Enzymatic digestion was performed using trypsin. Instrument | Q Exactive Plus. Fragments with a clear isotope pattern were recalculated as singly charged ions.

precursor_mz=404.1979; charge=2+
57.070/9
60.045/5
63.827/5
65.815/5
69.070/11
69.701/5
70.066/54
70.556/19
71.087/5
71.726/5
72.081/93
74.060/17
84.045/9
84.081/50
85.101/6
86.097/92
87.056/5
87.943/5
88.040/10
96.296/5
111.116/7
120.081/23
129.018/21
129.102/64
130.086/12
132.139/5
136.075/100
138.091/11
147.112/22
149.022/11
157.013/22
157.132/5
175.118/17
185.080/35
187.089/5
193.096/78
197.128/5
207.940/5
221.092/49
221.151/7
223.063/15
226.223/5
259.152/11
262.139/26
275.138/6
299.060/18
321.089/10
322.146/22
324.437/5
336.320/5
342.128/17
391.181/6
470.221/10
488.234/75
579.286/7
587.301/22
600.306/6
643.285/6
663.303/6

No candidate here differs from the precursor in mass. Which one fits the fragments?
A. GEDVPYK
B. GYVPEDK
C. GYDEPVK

Answer B: GYVPEDK. For the b and y ions, the match counts are 1 for A, 6 for B and 3 for C.

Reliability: confident
Marked peaks:
ion	m/z
immonium P	70.066
immonium V	72.081
immonium E-H2O	84.045
immonium K-NH3	84.081
immonium D	88.040
y1-H2O	129.102
y1-NH3	130.086
immonium Y	136.075
y1	147.112
a2	193.096
VP internal	197.128
b2	221.092
y2	262.139
PED internal	342.128
y3	391.181
y4-H2O	470.221
y4	488.234
y5	587.301